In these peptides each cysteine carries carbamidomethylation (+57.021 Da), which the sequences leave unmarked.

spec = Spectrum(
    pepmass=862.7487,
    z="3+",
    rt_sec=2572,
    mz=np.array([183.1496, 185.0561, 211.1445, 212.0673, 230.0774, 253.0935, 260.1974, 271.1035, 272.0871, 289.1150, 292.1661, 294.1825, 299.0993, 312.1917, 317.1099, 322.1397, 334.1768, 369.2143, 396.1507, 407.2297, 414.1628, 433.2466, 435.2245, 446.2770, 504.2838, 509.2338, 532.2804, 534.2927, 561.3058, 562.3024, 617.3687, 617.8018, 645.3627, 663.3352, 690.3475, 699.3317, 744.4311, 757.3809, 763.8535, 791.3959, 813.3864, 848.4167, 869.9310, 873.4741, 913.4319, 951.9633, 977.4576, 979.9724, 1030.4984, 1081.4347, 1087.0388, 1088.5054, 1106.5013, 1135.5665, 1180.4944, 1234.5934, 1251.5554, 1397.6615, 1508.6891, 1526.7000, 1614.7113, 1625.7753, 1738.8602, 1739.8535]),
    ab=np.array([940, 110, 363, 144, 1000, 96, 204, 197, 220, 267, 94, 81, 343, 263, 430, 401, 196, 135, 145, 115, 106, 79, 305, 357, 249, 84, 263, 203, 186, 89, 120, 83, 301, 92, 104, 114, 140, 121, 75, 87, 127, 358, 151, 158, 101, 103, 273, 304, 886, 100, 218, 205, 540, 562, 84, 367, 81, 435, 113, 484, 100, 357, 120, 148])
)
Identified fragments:
b3: 230.0774
internal-PI-CO: 183.1496
y17²⁺: 1030.4984
y19²⁺: 1135.5665
y9: 1106.5013
y12: 1526.7000
y11: 1397.6615
b4: 317.1099
internal-TGY: 322.1397
y10: 1234.5934
internal-PI: 211.1445
y7: 848.4167
y3: 446.2770
y13: 1625.7753
b4-H2O: 299.0993
internal-ITGY: 435.2245
y16²⁺: 979.9724
internal-PITGYL: 645.3627
y8: 977.4576
a4: 289.1150
internal-PIT: 312.1917
internal-PITGY: 532.2804
y18²⁺: 1087.0388
y2: 260.1974
internal-GYL: 334.1768
y4: 561.3058
y14²⁺: 869.9310
y14+i: 1739.8535
b5-H2O: 396.1507
b3-H2O: 212.0673
internal-PITG: 369.2143
y13²⁺: 813.3864
y14: 1738.8602
y11²⁺: 699.3317
y12-H2O: 1508.6891
b5: 414.1628
y5: 690.3475
internal-YK: 292.1661
y6: 791.3959
b6-H2O: 509.2338
y10²⁺: 617.8018
internal-PIT-H2O: 294.1825
internal-GYLV: 433.2466
y12²⁺: 763.8535
Likeliest peptide: DGGSPITGYLVEYKEEGTEDWIK (prob. 99%)
Formula: C116H172N26O41; Calculated mass: 2585.2173 Da; Error: +2.7 ppm; Explained intensity: 82%; Cleavages seen: 18 of 22; Neutral mass: 2585.224 Da

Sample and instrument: Source organism: Sus scrofa domesticus. Experimental condition: material: decellularized heart extracellular matrix hydrogel. Digest: trypsin. Acquired on Q Exactive HF with HCD.